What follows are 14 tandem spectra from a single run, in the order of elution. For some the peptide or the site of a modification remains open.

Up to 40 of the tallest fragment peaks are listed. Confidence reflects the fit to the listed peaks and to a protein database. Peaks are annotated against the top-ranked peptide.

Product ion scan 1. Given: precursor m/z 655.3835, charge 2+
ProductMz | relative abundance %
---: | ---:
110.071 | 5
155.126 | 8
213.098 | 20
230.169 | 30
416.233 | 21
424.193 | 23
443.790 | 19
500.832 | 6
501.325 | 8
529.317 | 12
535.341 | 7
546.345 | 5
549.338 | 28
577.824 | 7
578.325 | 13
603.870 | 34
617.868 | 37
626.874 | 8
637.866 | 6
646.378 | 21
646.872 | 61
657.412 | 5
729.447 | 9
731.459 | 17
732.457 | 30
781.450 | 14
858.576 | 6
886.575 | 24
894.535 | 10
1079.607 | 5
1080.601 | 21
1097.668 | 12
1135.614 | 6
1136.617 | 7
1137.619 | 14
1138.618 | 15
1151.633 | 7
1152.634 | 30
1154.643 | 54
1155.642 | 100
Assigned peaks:
213.098  y2 +HG
424.193  y4 +PN
781.450  y5 +K[+229.1629]
894.535  y6 +I
416.233  b2 +[+229.1629]-GE
529.317  b3 +I
886.575  b4 +K[+229.1629]
443.790  b4 2+
1097.668  b6 +PN
549.338  b6 2+
617.868  b7 2+ +H
501.325  a3
858.576  a4
646.378  prec-H2O 2+
646.872  prec-NH3 2+
110.071  H immonium
230.169  cleaved tag
Best hit: [+229.1629]-GEIK[+229.1629]PNHG 99%
Modifications: a TMT 6/10/11-plex tag on the N-terminus and a TMT 6/10/11-plex tag on K4
Chemical formula: C52[13C]8H98N14[15N]2O16
Calculated monoisotopic mass: 1308.7556 Da
Mass error: -2.4 ppm
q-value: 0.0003
Protein: Band 7 domain-containing protein (CTHT_0019930, G0S372)
Observed mass: 1308.752 Da

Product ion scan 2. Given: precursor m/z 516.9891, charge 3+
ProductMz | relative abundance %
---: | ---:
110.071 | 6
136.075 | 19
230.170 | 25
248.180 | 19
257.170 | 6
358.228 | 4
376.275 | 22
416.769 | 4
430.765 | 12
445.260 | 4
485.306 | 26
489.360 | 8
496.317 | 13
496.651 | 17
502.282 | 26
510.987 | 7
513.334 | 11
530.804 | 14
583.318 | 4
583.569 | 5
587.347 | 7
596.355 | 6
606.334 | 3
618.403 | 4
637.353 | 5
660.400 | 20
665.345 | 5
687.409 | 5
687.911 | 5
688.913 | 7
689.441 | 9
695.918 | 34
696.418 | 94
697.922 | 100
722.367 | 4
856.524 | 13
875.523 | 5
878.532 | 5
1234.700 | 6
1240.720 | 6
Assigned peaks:
376.275  y1 +K[+229.1629]
489.360  y2 +L
618.403  y3 +E
689.441  y4 +A
430.765  b4 2+
530.804  b6 2+ +AE
587.347  b7 2+ +L
510.987  prec-H2O 3+
230.170  cleaved tag
Best hit: [+229.1629]-GK[+229.1629]SEAELK[+229.1629] 65% or [+229.1629]-DK[+229.1629]ASAELK[+229.1629] 25%
Different peptides fit this precursor.
Observed mass: 1547.945 Da

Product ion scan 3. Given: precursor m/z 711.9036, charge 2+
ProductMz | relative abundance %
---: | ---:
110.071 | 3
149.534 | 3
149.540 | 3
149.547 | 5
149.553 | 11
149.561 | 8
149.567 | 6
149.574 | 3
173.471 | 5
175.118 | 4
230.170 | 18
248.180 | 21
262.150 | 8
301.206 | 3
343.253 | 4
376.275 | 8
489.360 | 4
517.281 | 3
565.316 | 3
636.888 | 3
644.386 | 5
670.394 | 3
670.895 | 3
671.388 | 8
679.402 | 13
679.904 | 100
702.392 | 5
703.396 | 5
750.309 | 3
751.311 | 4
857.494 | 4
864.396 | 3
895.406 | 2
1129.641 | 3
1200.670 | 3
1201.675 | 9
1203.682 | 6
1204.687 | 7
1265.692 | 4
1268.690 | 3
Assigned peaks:
376.275  y1 +K[+229.1629]
489.360  y2 +L
301.206  b1 +[+229.1629]-A
517.281  b3 +SE
679.904  prec-CH4SO 2+
703.396  prec-NH3 2+
230.170  cleaved tag
Best hit: [+229.1629]-ASEM[+15.9949]NGVLK[+229.1629] 90%
Modifications: a TMT 6/10/11-plex tag on the N-terminus, oxidation on M4 and a TMT 6/10/11-plex tag on K9
Chemical formula: C55[13C]8H109N13[15N]2O19S
Calculated monoisotopic mass: 1421.7954 Da
Mass error: -1.9 ppm
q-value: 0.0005
Protein: Actin-related protein 2/3 complex subunit 5 (CTHT_0005540, G0RY60)
Observed mass: 1421.793 Da

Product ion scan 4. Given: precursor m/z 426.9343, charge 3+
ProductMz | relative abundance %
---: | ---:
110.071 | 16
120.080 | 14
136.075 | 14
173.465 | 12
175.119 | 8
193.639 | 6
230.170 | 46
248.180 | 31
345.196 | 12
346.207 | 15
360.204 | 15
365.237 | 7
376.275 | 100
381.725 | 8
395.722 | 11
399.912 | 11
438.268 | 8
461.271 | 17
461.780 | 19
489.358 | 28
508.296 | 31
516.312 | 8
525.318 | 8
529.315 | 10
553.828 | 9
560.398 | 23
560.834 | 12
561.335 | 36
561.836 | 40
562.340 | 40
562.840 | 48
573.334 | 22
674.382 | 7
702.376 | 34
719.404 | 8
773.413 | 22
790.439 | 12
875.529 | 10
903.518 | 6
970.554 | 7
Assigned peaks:
376.275  y1 +K[+229.1629]
489.358  y2 +I
560.398  y3 +A
193.639  b1 2+ +[+229.1629]-R
719.404  b4 +FGE
360.204  b4 2+
790.439  b5 +A
395.722  b5 2+
903.518  b6 +I
516.312  b2-NH3
573.334  b3-NH3
702.376  b4-NH3
773.413  b5-NH3
875.529  a6
120.080  F immonium
230.170  cleaved tag
Best hit: [+229.1629]-RFGEAIK[+229.1629] 98%
Modifications: a TMT 6/10/11-plex tag on the N-terminus and a TMT 6/10/11-plex tag on K7
Chemical formula: C53[13C]8H101N13[15N]2O14
Calculated monoisotopic mass: 1277.7862 Da
Mass error: -4.0 ppm
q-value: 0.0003
Protein: aromatic-amino-acid transaminase (CTHT_0057710, G0SCM0)
Observed mass: 1277.781 Da

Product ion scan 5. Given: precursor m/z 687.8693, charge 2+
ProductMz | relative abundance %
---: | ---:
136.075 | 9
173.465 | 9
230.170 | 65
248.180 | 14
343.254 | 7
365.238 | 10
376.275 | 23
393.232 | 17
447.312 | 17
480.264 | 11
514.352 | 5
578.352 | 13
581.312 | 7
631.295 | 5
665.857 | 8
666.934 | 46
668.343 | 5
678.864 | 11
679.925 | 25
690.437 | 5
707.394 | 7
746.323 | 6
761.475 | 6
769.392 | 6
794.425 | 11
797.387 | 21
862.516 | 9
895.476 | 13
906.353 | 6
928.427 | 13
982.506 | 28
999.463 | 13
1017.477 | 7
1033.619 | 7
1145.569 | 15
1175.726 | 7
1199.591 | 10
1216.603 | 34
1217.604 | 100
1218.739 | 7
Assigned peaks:
376.275  y1 +K[+229.1629]
447.312  y2 +A
578.352  y3 +M
707.394  y4 +E
794.425  y5 +S
895.476  y6 +T
982.506  y7 +S
393.232  b1 +[+229.1629]-Y
480.264  b2 +S
581.312  b3 +T
668.343  b4 +S
797.387  b5 +E
928.427  b6 +M
999.463  b7 +A
365.238  a1
769.392  a5
678.864  prec-H2O 2+
136.075  Y immonium
230.170  cleaved tag
Best hit: [+229.1629]-YSTSEMAK[+229.1629] 99%
Modifications: a TMT 6/10/11-plex tag on the N-terminus and a TMT 6/10/11-plex tag on K8
Chemical formula: C54[13C]8H101N11[15N]2O19S
Calculated monoisotopic mass: 1373.7266 Da
Mass error: -1.9 ppm
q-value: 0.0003
Protein: AB hydrolase-1 domain-containing protein (CTHT_0018080, G0S2Q4)
Observed mass: 1373.724 Da

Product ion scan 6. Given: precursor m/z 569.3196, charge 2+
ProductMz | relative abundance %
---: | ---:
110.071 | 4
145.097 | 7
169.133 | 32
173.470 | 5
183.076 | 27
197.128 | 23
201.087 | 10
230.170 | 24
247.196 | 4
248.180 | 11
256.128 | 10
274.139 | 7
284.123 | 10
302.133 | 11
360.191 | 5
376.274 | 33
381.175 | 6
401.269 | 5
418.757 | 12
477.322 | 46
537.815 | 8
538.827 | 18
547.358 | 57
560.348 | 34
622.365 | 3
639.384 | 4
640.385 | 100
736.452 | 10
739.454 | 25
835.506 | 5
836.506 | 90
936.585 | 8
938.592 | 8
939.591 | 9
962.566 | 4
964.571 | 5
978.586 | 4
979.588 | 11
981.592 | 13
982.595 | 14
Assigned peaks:
376.274  y1 +K[+229.1629]
477.322  y2 +T
640.385  y3 +Y
739.454  y4 +V
836.506  y5 +P
418.757  y5 2+
201.087  b2 +[+42.0106]-SA
302.133  b3 +T
183.076  b2-H2O
284.123  b3-H2O
381.175  b4-H2O
274.139  a3
169.133  internal PV-CO
197.128  internal PV
360.191  internal PVY
230.170  cleaved tag
Best hit: [+42.0106]-SATPVYTK[+229.1629] 99%
Modifications: acetylation on the N-terminus and a TMT 6/10/11-plex tag on K8
Chemical formula: C49[13C]4H85N10[15N]O16
Calculated monoisotopic mass: 1136.6280 Da
Mass error: -3.0 ppm
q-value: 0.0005
Protein: Uncharacterized protein (CTHT_0059590, G0SET0)
Observed mass: 1136.625 Da

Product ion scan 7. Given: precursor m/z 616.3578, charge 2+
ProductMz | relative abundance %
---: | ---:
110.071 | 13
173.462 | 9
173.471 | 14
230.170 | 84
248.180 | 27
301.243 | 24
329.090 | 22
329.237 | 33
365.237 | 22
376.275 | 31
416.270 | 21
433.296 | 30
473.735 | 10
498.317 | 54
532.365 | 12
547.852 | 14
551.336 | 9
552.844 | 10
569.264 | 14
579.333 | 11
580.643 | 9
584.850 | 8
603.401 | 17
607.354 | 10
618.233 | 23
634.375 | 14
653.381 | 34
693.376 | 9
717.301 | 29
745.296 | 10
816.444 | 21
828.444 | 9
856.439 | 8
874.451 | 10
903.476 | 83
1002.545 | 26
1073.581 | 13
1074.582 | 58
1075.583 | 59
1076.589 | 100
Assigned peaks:
376.275  y1 +K[+229.1629]
653.381  y4 +GGY
816.444  y5 +Y
903.476  y6 +S
329.237  b1 +[+229.1629]-V
416.270  b2 +S
579.333  b3 +Y
693.376  b5 +GG
856.439  b6 +Y
301.243  a1
551.336  a3
828.444  a6
607.354  prec-H2O 2+
230.170  cleaved tag
Best hit: [+229.1629]-VSYGGYK[+229.1629] 99%
Modifications: a TMT 6/10/11-plex tag on the N-terminus and a TMT 6/10/11-plex tag on K7
Chemical formula: C52[13C]8H92N10[15N]2O15
Calculated monoisotopic mass: 1230.7014 Da
Mass error: -0.3 ppm
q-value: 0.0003
Protein: Phosphatidylserine decarboxylase proenzyme 2 (PSD2, G0SDP0)
Observed mass: 1230.701 Da

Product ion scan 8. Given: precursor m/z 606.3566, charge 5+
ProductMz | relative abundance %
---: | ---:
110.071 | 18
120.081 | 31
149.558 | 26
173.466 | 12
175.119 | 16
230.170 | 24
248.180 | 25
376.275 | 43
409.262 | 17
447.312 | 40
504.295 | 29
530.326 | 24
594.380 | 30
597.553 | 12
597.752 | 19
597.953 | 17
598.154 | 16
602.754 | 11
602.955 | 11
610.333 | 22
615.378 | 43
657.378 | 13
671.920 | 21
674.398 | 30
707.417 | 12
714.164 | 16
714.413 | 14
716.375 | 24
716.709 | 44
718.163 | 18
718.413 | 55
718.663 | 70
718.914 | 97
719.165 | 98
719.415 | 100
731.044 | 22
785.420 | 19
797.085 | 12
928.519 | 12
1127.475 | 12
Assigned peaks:
175.119  y1 +R
504.295  y7 2+
610.333  y9 2+ +PD
928.519  y16 2+
409.262  b3 2+ +[+229.1629]-K[+229.1629]TE
530.326  b5 2+ +IE
615.378  b7 2+ +IG
671.920  b8 2+ +I
674.398  b15 3+
785.420  y13-NH3 2+
602.754  prec-H2O 5+
602.955  prec-NH3 5+
230.170  cleaved tag
Best hit: [+229.1629]-K[+229.1629]TEIEIGIVGGPRPDGK[+229.1629]PGTYR 90%
Modifications: a TMT 6/10/11-plex tag on the N-terminus, a TMT 6/10/11-plex tag on K1 and a TMT 6/10/11-plex tag on K17
Chemical formula: C127[13C]12H230N33[15N]3O38
Calculated monoisotopic mass: 3026.7485 Da
Mass error: -0.6 ppm
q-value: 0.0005
Protein: Proteasome alpha-type subunits domain-containing protein (CTHT_0063920, G0SEJ0)
Observed mass: 3026.747 Da

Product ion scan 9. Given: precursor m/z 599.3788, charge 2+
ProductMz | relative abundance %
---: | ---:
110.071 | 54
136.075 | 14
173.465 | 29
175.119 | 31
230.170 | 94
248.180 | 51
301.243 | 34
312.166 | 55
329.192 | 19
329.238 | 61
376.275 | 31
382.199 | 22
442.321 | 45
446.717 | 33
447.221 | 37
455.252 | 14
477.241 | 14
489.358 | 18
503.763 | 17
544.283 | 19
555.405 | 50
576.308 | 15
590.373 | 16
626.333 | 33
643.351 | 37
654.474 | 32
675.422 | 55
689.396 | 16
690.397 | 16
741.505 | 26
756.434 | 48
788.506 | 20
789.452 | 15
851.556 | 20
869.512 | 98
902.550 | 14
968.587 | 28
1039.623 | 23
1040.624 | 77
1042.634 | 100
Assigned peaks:
175.119  y1 +R
329.192  y3 +PG
544.283  y5 +SQ
643.351  y6 +V
756.434  y7 +I
869.512  y8 +L
329.238  b1 +[+229.1629]-V
442.321  b2 +L
555.405  b3 +I
654.474  b4 +V
741.505  b5 +S
312.166  y3-NH3
851.556  b6-H2O
301.243  a1
590.373  prec-H2O 2+
230.170  cleaved tag
Best hit: [+229.1629]-VLIVSQPGR 99%
Modifications: a TMT 6/10/11-plex tag on the N-terminus
Chemical formula: C51[13C]4H97N14[15N]O14
Calculated monoisotopic mass: 1196.7444 Da
Mass error: -1.1 ppm
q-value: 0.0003
Protein: Chromo domain-containing protein (CTHT_0028380, G0S7J6)
Observed mass: 1196.743 Da

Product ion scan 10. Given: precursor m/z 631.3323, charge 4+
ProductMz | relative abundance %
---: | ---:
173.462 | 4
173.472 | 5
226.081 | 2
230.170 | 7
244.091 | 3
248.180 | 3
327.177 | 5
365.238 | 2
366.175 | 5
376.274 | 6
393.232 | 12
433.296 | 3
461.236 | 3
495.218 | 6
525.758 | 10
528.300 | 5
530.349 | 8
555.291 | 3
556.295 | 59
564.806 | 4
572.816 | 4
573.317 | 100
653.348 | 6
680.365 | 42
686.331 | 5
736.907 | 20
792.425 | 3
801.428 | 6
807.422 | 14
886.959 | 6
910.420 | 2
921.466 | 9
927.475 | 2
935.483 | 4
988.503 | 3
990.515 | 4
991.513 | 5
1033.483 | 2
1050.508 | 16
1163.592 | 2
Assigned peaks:
376.274  y1 +K[+229.1629]
573.317  y7 2+
680.365  y9 2+ +VD
736.907  y10 2+ +L
801.428  y11 2+ +E
886.959  y13 2+ +GN
935.483  y14 2+ +P
393.232  b1 +[+229.1629]-Y
556.295  b2 +Y
653.348  b3 +P
807.422  b5 +PG
921.466  b6 +N
1050.508  b7 +E
1163.592  b8 +L
564.806  y7-NH3 2+
792.425  y11-H2O 2+
1033.483  b7-NH3
365.238  a1
528.300  a2
226.081  internal NE-H2O
244.091  internal NE
366.175  internal PPGN
495.218  internal PPGNE
230.170  cleaved tag
Best hit: [+229.1629]-YYPPGNELVDPNREC[+57.0215]IK[+229.1629] 99%
Modifications: a TMT 6/10/11-plex tag on the N-terminus, carbamidomethylation on C15 and a TMT 6/10/11-plex tag on K17
Chemical formula: C107[13C]8H178N26[15N]2O33S
Calculated monoisotopic mass: 2521.3041 Da
Mass error: -1.6 ppm
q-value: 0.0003
Protein: WSC domain-containing protein (CTHT_0037010, G0S7P0)
Observed mass: 2521.300 Da

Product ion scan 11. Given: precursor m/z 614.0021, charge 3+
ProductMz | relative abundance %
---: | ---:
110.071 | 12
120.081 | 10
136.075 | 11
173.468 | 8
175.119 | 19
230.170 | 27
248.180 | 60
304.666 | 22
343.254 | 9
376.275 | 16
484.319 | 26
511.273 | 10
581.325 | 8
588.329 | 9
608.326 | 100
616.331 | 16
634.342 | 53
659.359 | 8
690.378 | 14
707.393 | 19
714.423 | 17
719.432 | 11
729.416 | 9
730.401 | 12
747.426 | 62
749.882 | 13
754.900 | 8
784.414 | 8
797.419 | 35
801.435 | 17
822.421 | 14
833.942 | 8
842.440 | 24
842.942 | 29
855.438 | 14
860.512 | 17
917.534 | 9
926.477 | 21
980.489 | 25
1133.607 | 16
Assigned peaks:
175.119  y1 +R
511.273  y5
608.326  y6 +P
304.666  y6 2+
707.393  y7 +V
822.421  y8 +D
980.489  y10 +GT
634.342  b4
747.426  b5 +I
860.512  b6 +L
917.534  b7 +G
1133.607  b9 +TD
616.331  b4-H2O
729.416  b5-H2O
719.432  a5
110.071  H immonium
230.170  cleaved tag
Best hit: [+229.1629]-VMSSILGTDVPAHAGR 99%
Modifications: a TMT 6/10/11-plex tag on the N-terminus
Chemical formula: C76[13C]4H135N22[15N]O24S
Calculated monoisotopic mass: 1838.9876 Da
Mass error: -1.7 ppm
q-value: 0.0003
Protein: ER membrane protein complex subunit 1 (CTHT_0014680, G0S1S9)
Observed mass: 1838.984 Da

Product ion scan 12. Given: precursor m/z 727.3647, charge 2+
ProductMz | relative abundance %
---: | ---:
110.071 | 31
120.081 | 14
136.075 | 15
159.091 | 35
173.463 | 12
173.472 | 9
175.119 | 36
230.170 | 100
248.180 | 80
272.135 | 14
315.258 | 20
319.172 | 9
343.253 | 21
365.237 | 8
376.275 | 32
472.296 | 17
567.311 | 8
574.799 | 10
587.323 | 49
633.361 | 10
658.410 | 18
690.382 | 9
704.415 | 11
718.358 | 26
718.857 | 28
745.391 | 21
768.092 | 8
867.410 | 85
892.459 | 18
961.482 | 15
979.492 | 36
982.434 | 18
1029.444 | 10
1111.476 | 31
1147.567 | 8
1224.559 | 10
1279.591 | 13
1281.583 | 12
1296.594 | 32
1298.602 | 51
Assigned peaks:
175.119  y1 +R
867.410  y7
982.434  y8 +D
1111.476  y9 +E
343.253  b1 +[+229.1629]-I
472.296  b2 +E
587.323  b3 +D
745.391  b5 +GT
892.459  b6 +F
979.492  b7 +S
272.135  y2-NH3
961.482  b7-H2O
1147.567  b8-H2O
315.258  a1
718.358  prec-H2O 2+
718.857  prec-NH3 2+
120.081  F immonium
159.091  W immonium
230.170  cleaved tag
Best hit: [+229.1629]-IEDGTFSWNR 99%
Modifications: a TMT 6/10/11-plex tag on the N-terminus
Chemical formula: C62[13C]4H97N16[15N]O20
Calculated monoisotopic mass: 1452.7200 Da
Mass error: -3.6 ppm
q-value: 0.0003
Protein: Putative resistance protein (CTHT_0025910, G0S691)
Observed mass: 1452.715 Da

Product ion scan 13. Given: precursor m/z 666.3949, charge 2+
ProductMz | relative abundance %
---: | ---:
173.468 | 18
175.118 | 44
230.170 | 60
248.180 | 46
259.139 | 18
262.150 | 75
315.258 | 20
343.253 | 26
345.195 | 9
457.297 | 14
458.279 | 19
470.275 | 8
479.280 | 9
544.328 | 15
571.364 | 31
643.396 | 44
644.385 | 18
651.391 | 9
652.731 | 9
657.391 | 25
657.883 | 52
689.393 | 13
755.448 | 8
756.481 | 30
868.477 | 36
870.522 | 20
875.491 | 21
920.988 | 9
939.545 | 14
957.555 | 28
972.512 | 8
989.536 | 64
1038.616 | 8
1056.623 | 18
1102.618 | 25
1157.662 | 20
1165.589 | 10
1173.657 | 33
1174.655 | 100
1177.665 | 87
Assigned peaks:
175.118  y1 +R
689.393  y6
875.491  y8 +SV
989.536  y9 +N
343.253  b1 +[+229.1629]-L
457.297  b2 +N
544.328  b3 +S
643.396  b4 +V
756.481  b5 +L
870.522  b6 +N
957.555  b7 +S
1056.623  b8 +V
1157.662  b9 +T
259.139  y2-NH3
972.512  y9-NH3
939.545  b7-H2O
1038.616  b8-H2O
315.258  a1
657.391  prec-H2O 2+
657.883  prec-NH3 2+
230.170  cleaved tag
Best hit: [+229.1629]-LNSVLNSVTR 99%
Modifications: a TMT 6/10/11-plex tag on the N-terminus
Chemical formula: C54[13C]4H103N16[15N]O18
Calculated monoisotopic mass: 1330.7772 Da
Mass error: -1.4 ppm
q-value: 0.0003
Protein: Mitochondrial import inner membrane translocase subunit tim23 (CTHT_0024480, G0S5E1)
Observed mass: 1330.775 Da

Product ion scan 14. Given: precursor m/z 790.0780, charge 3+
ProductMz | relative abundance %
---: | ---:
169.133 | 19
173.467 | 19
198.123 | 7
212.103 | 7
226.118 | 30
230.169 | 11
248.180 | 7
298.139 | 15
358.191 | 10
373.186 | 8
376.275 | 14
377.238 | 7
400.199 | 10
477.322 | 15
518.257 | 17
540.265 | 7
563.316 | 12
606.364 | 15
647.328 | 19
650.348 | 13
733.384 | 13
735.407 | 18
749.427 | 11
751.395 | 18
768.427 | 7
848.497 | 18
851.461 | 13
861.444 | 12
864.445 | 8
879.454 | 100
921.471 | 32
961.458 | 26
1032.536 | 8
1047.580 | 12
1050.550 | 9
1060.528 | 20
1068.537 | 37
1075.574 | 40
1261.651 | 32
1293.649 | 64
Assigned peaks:
376.275  y1 +K[+229.1629]
477.322  y2 +T
606.364  y3 +E
735.407  y4 +E
864.445  y5 +E
921.471  y6 +G
1068.537  y7 +F
1293.649  y9 +PQ
647.328  y9 2+
377.238  b1 +[+229.1629]-F
563.316  b2 +W
650.348  b3 +S
751.395  b4 +T
879.454  b5 +Q
1075.574  b7 +PV
733.384  b4-H2O
861.444  b5-H2O
851.461  a5
1047.580  a7
198.123  internal QP-CO
226.118  internal QP
373.186  internal PQF
230.169  cleaved tag
Best hit: [+229.1629]-FWSTQPVPQFGEEETK[+229.1629] 99%
Modifications: a TMT 6/10/11-plex tag on the N-terminus and a TMT 6/10/11-plex tag on K16
Chemical formula: C104[13C]8H164N22[15N]2O32
Calculated monoisotopic mass: 2367.2153 Da
Mass error: -1.3 ppm
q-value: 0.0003
Protein: Glycylpeptide N-tetradecanoyltransferase (CTHT_0018070, G0S2Q3)
Observed mass: 2367.212 Da

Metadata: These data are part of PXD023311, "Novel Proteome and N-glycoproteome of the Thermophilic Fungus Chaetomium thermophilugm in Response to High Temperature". The sample material stems from Thermochaetoides thermophila. The sample: strain: CGMCC 3.17990; material: mycelium; medium: CCM medium; time: 3 days growth; temperature: 30, 50 and 55 °C mixed in one TMT set; fraction: 18. The digesting enzyme was trypsin. Instrument = Q Exactive Plus; fragmentation = HCD.